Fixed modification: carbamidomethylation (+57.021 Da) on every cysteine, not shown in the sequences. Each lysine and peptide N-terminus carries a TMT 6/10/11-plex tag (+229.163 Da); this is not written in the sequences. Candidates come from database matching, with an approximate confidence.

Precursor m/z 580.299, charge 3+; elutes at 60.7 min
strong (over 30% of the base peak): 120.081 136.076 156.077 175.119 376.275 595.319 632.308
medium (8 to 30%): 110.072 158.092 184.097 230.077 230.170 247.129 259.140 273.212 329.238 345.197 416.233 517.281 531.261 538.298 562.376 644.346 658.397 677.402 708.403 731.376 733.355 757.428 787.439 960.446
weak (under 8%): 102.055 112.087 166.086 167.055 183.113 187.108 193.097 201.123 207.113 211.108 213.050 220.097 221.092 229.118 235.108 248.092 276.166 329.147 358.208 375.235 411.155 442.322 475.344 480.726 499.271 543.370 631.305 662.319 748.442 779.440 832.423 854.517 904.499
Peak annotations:
y(1) +R	175.12
y(2) +T	276.17
y(3) +V	375.24
y(4) +Y	538.30
y(5) +G	595.32
y(6) +L	708.40
y(7) +A	779.44
b(1) +D	345.20
b(2) +A	416.23
b(3) +T	517.28
b(4) +D	632.31
b(5) +V	731.38
b(7) +ND	960.45
y(1)-NH3	158.09
y(2)-NH3	259.14
y(3)-NH3	358.21
b(3)-H2O	499.27
internal VT-H2O	183.11
internal GY-CO	193.10
internal VT	201.12
internal GY	221.09
internal ND	230.08
internal DVN	329.15
imm R-NH3	112.09
imm Y	136.08
cleaved tag	230.17
Suggested sequence: DATDVNDALGYVTR (prob. 0.99)
Mods: only the fixed ones; Elemental formula: C71[13C]4H120N19[15N]O27; Calculated monoisotopic mass: 1737.8736 Da; Explained intensity: 55%; Neutral mass: 1737.875 Da; Peptide ends: one end was not made by the enzyme

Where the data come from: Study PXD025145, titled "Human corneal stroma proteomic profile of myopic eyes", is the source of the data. Taxonomy: Homo sapiens. The sample: run type: fraction series; material: corneal stroma tissue (surgical lenticule); clinical group: myopia; tmt channels: low myopia (3 pools) and high myopia (3 pools); fraction: fraction 2. The digestion used trypsin. Instrument: Q Exactive, HCD.